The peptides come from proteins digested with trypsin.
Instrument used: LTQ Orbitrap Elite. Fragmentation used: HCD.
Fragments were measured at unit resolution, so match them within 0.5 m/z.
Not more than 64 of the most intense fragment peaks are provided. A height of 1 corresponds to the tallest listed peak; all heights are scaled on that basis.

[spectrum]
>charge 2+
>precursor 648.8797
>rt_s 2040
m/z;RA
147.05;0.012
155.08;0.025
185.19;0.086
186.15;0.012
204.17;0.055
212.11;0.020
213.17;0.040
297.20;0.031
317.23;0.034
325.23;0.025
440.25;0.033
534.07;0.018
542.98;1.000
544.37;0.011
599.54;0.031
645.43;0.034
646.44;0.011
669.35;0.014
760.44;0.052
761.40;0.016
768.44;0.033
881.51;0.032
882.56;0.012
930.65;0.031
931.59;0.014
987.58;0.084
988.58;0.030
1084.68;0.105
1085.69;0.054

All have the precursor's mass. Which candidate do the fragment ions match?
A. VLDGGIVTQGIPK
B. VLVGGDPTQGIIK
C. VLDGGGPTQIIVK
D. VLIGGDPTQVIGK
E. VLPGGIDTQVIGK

E
Per candidate, the matched b and y ions number 5 for A, 5 for B, 5 for C, 11 for D and 13 for E.

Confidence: 99%
Assigned peaks:
y1: 147.05
a2: 185.19
y2: 204.17
b2: 213.17
y3: 317.23
y11 2+: 542.98
y5: 544.37
y12 2+: 599.54
y6: 645.43
y6 M+1: 646.44
y7: 760.44
y7 M+1: 761.40
b9: 881.51
b9 M+1: 882.56
y9: 930.65
y9 M+1: 931.59
y10: 987.58
y10 M+1: 988.58
y11: 1084.68
y11 M+1: 1085.69